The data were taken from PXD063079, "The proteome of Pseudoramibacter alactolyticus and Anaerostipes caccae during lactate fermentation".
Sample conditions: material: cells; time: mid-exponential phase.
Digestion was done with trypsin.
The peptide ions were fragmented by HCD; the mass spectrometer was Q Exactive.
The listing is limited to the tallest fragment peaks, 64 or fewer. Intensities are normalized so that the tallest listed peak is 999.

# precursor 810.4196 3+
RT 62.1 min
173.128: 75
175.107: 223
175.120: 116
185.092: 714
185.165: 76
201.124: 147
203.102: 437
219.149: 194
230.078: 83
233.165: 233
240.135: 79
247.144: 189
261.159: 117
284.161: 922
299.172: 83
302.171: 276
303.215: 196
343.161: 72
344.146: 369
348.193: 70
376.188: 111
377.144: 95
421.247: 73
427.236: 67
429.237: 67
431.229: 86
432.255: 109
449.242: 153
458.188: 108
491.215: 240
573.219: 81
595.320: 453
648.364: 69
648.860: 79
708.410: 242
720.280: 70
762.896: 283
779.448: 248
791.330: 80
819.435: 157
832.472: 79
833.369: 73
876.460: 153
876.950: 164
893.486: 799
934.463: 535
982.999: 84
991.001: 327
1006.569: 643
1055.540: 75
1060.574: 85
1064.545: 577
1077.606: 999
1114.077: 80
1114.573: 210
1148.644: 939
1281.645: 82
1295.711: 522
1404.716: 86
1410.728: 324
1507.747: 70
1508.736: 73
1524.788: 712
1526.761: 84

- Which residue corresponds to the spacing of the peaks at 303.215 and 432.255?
  The spacing comes out at 129.040. That corresponds to glutamate (E), residue mass 129.043.

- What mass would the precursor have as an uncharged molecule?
  2428.237 Da = 3 × (m/z − 1.00728).

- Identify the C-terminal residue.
  Arginine, R.

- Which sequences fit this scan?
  {"TTVFLDDINDFAAINAIYEKR": "very high"}

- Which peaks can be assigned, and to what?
  1077.606 [y9+], 1148.644 [y10+], 284.161 [b3-H2O+], 893.486 [y7+], 185.092 [b2-H2O+], 1524.788 [y13+], 1006.569 [y8+], 1064.545 [y18++], 934.463 [y16++], 1295.711 [y11+], 595.320 [y4+], 203.102 [b2+], 344.146 [int. LDD], 991.001 [y17++], 1410.728 [y12+], 762.896 [y13++], 302.171 [b3+], 779.448 [y6+], 708.410 [y5+], 491.215 [int. FLDD], 233.165 [int. FL-CO], 175.107 [a2+], 303.215 [y2+], 219.149 [int. VF-CO], 247.144 [int. VF], 876.950 [y15++], 819.435 [y14++], 449.242 [b4+], 876.460 [y7-NH3+], 201.124 [int. TV], 261.159 [int. FL], 175.120 [y1+], 376.188 [int. FLD], 432.255 [y3+], 458.188 [int. DDIN], 377.144 [int. NDF], 431.229 [b4-H2O+], 1060.574 [y9-NH3+], 299.172 [int. AIN], 230.078 [int. ND], 1114.077 [y19++], 173.128 [int. TV-CO], 1055.540 [y18-H2O++], 421.247 [a4+], 343.161 [int. DIN], 1507.747 [y13-NH3+], 348.193 [int. TVF], 648.364 [y11++]